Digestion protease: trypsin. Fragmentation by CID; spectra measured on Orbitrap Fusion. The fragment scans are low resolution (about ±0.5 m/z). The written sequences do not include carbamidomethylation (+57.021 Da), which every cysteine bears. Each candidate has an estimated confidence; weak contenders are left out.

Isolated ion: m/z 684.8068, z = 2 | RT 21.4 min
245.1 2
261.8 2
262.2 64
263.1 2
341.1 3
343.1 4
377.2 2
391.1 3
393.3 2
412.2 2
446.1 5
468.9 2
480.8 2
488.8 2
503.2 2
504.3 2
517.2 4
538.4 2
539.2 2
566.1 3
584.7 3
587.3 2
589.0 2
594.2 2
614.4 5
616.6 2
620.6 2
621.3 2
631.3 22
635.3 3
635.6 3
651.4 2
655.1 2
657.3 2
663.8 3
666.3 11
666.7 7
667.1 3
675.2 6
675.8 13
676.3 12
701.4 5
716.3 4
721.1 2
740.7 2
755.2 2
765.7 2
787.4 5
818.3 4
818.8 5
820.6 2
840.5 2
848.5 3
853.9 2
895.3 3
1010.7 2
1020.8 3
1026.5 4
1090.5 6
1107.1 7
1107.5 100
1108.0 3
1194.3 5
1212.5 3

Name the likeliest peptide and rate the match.
- RGEAAESFGSDSR: firm

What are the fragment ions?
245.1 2 unknown
261.8 2 unknown
262.2 64 y2
263.1 2 unknown
341.1 3 unknown
343.1 4 b3
377.2 2 y3
391.1 3 unknown
393.3 2 unknown
412.2 2 unknown
446.1 5 unknown
468.9 2 unknown
480.8 2 unknown
488.8 2 unknown
503.2 2 unknown
504.3 2 unknown
517.2 4 unknown
538.4 2 unknown
539.2 2 unknown
566.1 3 unknown
584.7 3 unknown
587.3 2 unknown
589.0 2 unknown
594.2 2 unknown
614.4 5 b6
616.6 2 unknown
620.6 2 unknown
621.3 2 unknown
631.3 22 unknown
635.3 3 unknown
635.6 3 unknown
651.4 2 y6-17
655.1 2 unknown
657.3 2 unknown
663.8 3 unknown
666.3 11 unknown
666.7 7 unknown
667.1 3 unknown
675.2 6 unknown
675.8 13 p-18^2
676.3 12 unknown
701.4 5 b7
716.3 4 unknown
721.1 2 unknown
740.7 2 unknown
755.2 2 unknown
765.7 2 unknown
787.4 5 unknown
818.3 4 unknown
818.8 5 unknown
820.6 2 unknown
840.5 2 unknown
848.5 3 b8
853.9 2 unknown
895.3 3 unknown
1010.7 2 unknown
1020.8 3 unknown
1026.5 4 y10
1090.5 6 b11-17
1107.1 7 unknown
1107.5 100 b11
1108.0 3 unknown
1194.3 5 unknown
1212.5 3 y12

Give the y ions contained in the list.
y2, y3, y10 and y12.

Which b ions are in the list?
b3, b6, b7, b8 and b11.

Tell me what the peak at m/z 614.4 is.
Ion b6 is the peak at m/z 614.4: the first 6 residues (RGEAAE), charge 1+.